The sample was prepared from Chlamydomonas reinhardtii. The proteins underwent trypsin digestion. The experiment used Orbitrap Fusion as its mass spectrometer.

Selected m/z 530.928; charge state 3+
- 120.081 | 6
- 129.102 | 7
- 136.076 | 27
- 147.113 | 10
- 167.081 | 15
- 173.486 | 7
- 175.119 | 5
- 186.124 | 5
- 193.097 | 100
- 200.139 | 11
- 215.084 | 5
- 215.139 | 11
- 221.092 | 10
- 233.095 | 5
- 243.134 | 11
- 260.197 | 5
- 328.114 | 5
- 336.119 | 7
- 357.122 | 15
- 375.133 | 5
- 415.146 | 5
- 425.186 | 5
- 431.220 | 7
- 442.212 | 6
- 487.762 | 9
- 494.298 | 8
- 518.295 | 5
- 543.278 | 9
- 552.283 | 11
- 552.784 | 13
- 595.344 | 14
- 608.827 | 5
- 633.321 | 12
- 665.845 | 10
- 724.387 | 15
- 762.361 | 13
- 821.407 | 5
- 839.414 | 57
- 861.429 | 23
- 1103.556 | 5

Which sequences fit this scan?
1. EMNIEIVEDEGKGK (confidence 99%)

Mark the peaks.
* 129.10 = y1-H2O
* 147.11 = y1
* 186.12 = y2-H2O
* 233.10 = a2
* 357.12 = b3-H2O
* 375.13 = b3
* 431.22 = y8++
* 487.76 = y9++
* 518.30 = y5
* 543.28 = y10-H2O++
* 552.28 = y10++
* 552.78 = y10++ M+1
* 608.83 = y11++
* 633.32 = y6
* 665.85 = y12++
* 762.36 = y7
* 861.43 = y8
* 1103.56 = y10
Another precursor seems to contribute: GYDETSFLK, 2+, precursor 530.25. Ions: b2 221.09, y2 260.20, b3 336.12, y4 494.30, y5 595.34, y6 724.39, y7 839.41